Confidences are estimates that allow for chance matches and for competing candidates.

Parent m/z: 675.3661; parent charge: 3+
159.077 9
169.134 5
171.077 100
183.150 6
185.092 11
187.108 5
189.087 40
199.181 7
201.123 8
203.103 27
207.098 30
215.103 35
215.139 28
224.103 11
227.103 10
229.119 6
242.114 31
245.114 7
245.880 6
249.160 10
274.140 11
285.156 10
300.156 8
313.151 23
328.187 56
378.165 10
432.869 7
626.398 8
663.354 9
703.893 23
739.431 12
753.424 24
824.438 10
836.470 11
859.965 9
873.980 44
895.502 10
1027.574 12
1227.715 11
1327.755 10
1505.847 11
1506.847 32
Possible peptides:
1) VDLYTAKGLFRAAVPSGAST - very likely
Precursor error: +1.3 ppm; Bonds covered: 6 of 19; Neutral mass: 2023.076 Da
Fragment annotation: y(2) 207.10, b(2) 215.10, b(3) 328.19, b(13)++ 703.89, b(14) 1505.85, b(14)++ 753.42, b(17)++ 873.98, y(2)-H2O 189.09, b(16)-H2O++ 836.47, a(2) 187.11, internal PSG-H2O 224.10, internal PSG 242.11, internal PSGA 313.15

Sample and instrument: Sample preparation did not include digestion with a protease. Data were collected on Q Exactive.